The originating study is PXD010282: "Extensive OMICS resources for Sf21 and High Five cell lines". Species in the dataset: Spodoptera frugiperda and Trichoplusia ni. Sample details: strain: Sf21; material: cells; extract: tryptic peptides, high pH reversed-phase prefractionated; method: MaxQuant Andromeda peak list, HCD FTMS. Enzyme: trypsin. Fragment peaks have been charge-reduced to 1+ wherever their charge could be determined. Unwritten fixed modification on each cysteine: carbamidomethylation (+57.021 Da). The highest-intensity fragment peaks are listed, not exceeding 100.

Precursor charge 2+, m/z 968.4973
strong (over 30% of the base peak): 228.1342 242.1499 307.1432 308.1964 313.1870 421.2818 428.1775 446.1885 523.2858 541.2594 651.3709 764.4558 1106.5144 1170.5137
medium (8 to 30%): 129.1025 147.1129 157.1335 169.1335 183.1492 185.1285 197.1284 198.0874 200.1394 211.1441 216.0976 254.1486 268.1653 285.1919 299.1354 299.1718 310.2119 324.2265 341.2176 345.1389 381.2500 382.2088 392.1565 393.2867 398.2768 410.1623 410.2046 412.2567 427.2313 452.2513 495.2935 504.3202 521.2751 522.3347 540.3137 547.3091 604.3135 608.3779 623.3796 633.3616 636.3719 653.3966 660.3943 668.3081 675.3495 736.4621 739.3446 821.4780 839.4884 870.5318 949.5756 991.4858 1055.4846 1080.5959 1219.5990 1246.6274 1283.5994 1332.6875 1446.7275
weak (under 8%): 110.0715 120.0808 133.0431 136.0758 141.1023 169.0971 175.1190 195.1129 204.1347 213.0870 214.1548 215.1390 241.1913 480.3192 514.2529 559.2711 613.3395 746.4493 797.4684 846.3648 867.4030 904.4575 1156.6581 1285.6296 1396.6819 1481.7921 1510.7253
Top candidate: AGIAINLIDSTQAM[+15.9949]TICK
Probability correct: 0.99
Elemental formula: C81H142N22O28S2 | Calculated monoisotopic mass: 1934.9805 Da | Precursor mass error: -0.3 ppm | Share of listed intensity explained: 40% | Backbone bonds with an ion: 13 of 17 | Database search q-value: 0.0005 | From protein: RNA helicase (LOC118263311, A0A2H1VLL7) | Protein's organism: Spodoptera frugiperda
Annotated peaks:
129.1025  y1-H2O
133.0431  imm(C(cam))
147.1129  y1
214.1548  a3
242.1499  b3
285.1919  a4
299.1718  internal-AIN
307.1432  y2
313.1870  b4
341.2176  internal-INL
412.2567  internal-IAIN
521.2751  y4
523.2858  b6-NH3
540.3137  b6
604.3135  y5-CH4SO
636.3719  b7-NH3
653.3966  b7
668.3081  y5
675.3495  y6-CH4SO
739.3446  y6
867.4030  y7
904.4575  y8-CH4SO
991.4858  y9-CH4SO
1055.4846  y9
1106.5144  y10-CH4SO
1170.5137  y10
1219.5990  y11-CH4SO
1283.5994  y11
1332.6875  y12-CH4SO
1396.6819  y12
1446.7275  y13-CH4SO
1510.7253  y13